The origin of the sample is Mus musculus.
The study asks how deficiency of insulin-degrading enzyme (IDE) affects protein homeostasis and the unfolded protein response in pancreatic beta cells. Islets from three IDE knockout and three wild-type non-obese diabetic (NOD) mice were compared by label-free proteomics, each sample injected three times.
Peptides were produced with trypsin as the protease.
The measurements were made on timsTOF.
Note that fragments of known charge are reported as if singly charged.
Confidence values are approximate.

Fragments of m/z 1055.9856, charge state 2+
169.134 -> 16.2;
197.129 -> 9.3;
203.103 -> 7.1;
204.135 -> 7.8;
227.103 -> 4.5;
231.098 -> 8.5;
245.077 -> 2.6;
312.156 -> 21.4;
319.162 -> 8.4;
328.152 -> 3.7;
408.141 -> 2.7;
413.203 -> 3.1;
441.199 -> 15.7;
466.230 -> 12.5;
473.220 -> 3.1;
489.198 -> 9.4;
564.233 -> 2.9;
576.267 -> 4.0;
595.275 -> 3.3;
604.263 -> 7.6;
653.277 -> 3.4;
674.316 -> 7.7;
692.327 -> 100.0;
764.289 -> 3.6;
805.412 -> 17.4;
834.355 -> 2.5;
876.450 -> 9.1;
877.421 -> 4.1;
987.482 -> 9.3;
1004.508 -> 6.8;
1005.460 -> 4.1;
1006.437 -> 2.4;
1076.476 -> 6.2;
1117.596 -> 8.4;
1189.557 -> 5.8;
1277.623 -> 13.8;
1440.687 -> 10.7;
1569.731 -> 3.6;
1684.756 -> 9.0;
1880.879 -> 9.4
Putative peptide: TEPVDEYC(cam)IQALPEFDGK
Est. probability: 0.99
Modified residues: carbamidomethylation on C8 | Elemental formula: C93H139N21O33S | Matched intensity: 93% | Backbone bonds with an ion: 16 of 17 | Neutral mass: 2109.957 Da | Peptide ends: one end was not made by the enzyme | Order taken from the database: G17-K18
Fragment assignments: 169.134 -> int(PV-CO); 197.129 -> int(PV); 203.103 -> a2; 204.135 -> y2; 227.103 -> int(EP); 231.098 -> b2; 245.077 -> int(DE); 312.156 -> int(PVD); 319.162 -> y3; 328.152 -> b3; 408.141 -> int(DEY); 441.199 -> int(EPVD); 466.230 -> y4; 473.220 -> int(C(cam)IQA); 489.198 -> int(PEFD); 595.275 -> y5; 604.263 -> int(PVDEY); 653.277 -> b6-H2O; 674.316 -> y6-H2O; 692.327 -> y6; 764.289 -> int(PVDEYC(cam)); 805.412 -> y7; 834.355 -> b7; 876.450 -> y8; 987.482 -> y9-NH3; 1004.508 -> y9; 1005.460 -> y17^2; 1117.596 -> y10; 1277.623 -> y11; 1440.687 -> y12; 1569.731 -> y13; 1684.756 -> y14; 1880.879 -> y16